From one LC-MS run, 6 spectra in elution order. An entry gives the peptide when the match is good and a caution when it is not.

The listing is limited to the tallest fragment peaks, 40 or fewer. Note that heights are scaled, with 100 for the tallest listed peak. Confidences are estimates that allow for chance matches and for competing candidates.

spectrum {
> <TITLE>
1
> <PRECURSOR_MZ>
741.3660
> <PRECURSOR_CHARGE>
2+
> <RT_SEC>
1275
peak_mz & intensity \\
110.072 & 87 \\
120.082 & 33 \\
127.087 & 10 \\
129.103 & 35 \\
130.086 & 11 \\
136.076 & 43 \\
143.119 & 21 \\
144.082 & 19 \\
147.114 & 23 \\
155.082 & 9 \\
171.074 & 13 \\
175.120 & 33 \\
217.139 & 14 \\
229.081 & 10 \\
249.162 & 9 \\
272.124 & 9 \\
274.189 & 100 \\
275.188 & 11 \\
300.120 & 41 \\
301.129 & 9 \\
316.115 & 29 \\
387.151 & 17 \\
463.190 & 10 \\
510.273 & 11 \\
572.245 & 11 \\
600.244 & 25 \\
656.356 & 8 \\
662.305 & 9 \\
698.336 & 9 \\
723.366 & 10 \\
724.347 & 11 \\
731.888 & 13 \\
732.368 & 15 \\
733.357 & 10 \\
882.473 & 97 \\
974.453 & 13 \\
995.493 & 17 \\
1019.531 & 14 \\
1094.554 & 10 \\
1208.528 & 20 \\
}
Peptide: [Formyl]-EAAYHPEVAPDVR, fairly confident, 85%
Calculated mass: 1480.6947 Da
Backbone bonds with an ion: 6 of 12
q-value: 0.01
Observed mass: 1480.717 Da
Peaks accounted for:
110.072,immonium H
136.076,immonium Y
175.120,y1
229.081,b2
272.124,a3
274.189,y2
300.120,b3
301.129,int YH
463.190,b4
510.273,y9++
600.244,b5
882.473,y8
1019.531,y9
1208.528,b11

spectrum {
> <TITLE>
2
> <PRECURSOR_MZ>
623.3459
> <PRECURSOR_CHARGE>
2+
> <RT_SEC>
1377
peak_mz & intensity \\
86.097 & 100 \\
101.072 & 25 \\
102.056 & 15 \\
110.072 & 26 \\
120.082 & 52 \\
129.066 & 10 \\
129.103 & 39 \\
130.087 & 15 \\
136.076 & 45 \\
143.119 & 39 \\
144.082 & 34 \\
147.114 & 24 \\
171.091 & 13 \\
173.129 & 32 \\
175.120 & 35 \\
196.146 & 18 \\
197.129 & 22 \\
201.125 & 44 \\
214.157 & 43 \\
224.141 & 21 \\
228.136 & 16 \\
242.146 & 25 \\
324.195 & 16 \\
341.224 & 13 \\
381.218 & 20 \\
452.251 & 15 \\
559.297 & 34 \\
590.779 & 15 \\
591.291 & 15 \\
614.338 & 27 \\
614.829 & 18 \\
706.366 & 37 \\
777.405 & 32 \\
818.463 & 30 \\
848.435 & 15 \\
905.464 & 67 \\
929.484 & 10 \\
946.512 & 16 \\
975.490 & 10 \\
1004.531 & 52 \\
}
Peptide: QLVGAAFGAAGQR, confident, 99%
Calculated mass: 1244.6626 Da
Backbone bonds with an ion: 7 of 12
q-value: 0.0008
Observed mass: 1244.677 Da
Peaks accounted for:
86.097,immonium L/I
101.072,a1
120.082,immonium F
129.066,int GA
175.120,y1
214.157,a2
224.141,b2-H2O
228.136,int VGA
324.195,b3-NH3
341.224,b3
381.218,b4-NH3
452.251,b5-NH3
559.297,y6
614.338,p-H2O++
614.829,p-NH3++
706.366,y7
777.405,y8
848.435,y9
905.464,y10
1004.531,y11

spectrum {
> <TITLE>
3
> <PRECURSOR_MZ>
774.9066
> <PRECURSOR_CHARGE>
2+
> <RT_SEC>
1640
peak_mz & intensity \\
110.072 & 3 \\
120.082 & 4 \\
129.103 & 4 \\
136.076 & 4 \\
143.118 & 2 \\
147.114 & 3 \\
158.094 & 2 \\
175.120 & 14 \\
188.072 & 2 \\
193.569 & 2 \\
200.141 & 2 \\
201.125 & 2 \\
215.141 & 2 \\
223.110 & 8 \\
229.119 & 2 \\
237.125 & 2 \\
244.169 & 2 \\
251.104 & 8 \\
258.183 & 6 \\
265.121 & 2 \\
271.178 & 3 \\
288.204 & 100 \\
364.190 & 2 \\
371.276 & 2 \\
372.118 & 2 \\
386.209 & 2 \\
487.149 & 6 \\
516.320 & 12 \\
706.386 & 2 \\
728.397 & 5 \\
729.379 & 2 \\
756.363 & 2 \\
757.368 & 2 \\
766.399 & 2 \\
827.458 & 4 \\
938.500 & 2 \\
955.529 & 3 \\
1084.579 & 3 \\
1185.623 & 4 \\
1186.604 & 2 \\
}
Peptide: no peptide assigned
Observed mass: 1547.799 Da

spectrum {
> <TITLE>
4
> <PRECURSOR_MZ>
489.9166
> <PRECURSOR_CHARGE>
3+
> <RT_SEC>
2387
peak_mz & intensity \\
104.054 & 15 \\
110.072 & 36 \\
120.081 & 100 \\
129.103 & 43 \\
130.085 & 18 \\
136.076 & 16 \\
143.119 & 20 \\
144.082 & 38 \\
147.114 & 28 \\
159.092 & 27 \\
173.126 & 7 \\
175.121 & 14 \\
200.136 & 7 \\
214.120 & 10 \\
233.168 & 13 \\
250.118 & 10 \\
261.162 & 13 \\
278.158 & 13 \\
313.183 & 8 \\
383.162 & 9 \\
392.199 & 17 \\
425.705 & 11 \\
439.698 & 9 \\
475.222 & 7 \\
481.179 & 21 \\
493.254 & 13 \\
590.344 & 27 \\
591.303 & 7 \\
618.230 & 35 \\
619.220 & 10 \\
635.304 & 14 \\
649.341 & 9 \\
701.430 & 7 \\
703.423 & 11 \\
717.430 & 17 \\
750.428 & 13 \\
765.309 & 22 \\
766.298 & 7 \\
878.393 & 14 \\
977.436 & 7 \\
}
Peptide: [Formyl]-EWHHFLVVNMK, leaning, 75%
Observed mass: 1466.728 Da
Peaks accounted for:
104.054,immonium M
110.072,immonium H
120.081,immonium F
129.103,y1-H2O
130.085,y1-NH3
147.114,y1
159.092,immonium W
214.120,int VN
233.168,int FL-CO
261.162,int FL
278.158,y2
383.162,b5++
392.199,y3
439.698,b6++
481.179,b3
590.344,y5
618.230,b4
703.423,y6
765.309,b5
878.393,b6

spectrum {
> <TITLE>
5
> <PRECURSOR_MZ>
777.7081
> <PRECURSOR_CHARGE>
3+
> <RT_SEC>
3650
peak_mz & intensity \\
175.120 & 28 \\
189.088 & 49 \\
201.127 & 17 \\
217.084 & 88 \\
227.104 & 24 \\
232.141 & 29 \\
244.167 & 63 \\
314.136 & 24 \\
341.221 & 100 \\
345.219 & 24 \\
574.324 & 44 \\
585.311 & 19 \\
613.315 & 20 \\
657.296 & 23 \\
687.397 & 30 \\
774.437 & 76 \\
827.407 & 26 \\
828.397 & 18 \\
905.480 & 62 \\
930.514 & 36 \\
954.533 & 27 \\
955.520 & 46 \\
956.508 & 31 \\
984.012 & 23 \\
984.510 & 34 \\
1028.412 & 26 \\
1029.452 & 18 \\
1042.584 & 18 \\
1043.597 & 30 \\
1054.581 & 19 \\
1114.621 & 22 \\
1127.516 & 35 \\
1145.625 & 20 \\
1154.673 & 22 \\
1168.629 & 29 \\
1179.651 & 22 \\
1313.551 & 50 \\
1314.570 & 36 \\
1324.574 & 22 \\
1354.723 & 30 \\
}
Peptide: N[Deamidated]GANEGFHEAVGEIMSLSAATPK, leaning, 75%; else NGAN[Deamidated]EGFHEAVGEIMSLSAATPK, doubtful, 10%
These differ only in where the modification sits.
Observed mass: 2330.102 Da
Peaks accounted for, taking the likeliest candidate:
244.167,y2
345.219,y3
574.324,y6
687.397,y7
774.437,y8
905.480,y9
1028.412,b10
1313.551,b13

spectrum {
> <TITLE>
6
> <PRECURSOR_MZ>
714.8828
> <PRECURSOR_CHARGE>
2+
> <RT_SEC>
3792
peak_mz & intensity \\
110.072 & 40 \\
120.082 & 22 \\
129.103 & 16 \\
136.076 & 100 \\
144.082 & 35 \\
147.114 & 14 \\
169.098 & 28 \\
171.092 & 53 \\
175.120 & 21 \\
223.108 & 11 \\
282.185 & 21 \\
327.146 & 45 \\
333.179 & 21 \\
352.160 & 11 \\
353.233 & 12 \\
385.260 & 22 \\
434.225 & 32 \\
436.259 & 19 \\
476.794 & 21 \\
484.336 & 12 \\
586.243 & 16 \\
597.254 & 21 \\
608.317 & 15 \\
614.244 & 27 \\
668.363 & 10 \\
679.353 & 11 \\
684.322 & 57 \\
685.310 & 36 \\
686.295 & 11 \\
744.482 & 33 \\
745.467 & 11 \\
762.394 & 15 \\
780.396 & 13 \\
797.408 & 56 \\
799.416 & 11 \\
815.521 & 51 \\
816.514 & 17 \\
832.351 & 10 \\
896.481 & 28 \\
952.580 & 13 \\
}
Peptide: C[Pyro-carbamidomethyl]YGLHAFIVPIR, leaning, 70%
Observed mass: 1427.751 Da
Peaks accounted for:
110.072,immonium H
120.082,immonium F
136.076,immonium Y
175.120,y1
385.260,y3
476.794,y8++
614.244,b5
744.482,y6
815.521,y7
832.351,b7
952.580,y8

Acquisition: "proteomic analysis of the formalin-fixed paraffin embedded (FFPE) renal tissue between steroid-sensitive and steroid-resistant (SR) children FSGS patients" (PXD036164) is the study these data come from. The material is from Homo sapiens. FFPE sections deparaffinized (xylene, ethanol series), lysed/reduced/alkylated at 99°C, trypsin digested, C18 desalted; EASY-nLC 1200 C18 75 min gradient on Q Exactive HF-X, DDA, HCD. The protease here was trypsin. Which fragmentation method? HCD.